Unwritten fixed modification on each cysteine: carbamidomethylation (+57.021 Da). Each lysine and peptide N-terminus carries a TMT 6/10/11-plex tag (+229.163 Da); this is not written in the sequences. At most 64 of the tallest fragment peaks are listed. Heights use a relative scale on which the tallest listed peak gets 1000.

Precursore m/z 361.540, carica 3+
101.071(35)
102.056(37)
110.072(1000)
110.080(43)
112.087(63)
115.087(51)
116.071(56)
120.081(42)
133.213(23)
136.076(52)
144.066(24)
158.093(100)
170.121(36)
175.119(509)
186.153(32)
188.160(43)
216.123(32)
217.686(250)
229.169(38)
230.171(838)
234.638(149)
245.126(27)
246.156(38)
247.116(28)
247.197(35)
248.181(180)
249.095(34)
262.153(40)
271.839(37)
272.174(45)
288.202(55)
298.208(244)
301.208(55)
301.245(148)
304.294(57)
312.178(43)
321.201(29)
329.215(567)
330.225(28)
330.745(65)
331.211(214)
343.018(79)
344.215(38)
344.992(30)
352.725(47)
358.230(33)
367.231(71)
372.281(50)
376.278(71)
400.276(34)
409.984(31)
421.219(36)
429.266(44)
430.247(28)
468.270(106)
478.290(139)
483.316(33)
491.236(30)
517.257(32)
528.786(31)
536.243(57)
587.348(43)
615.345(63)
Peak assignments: 110.072 H immonium, 112.087 R-NH3 immonium, 120.081 F immonium, 158.093 y1-NH3, 175.119 y1, 230.171 intact tag, 234.638 y4++, 468.270 y4, 478.290 b2, 587.348 a3, 615.345 b3
Putative IDs: {"TFHHGVR": "very weak", "GAQERHR": "very weak"}
More than one peptide fits the precursor and some of the fragments.

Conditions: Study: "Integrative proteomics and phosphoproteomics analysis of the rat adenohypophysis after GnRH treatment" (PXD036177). The specimen is from Rattus norvegicus. The digest was prepared with trypsin. Setup: Q Exactive HF, HCD.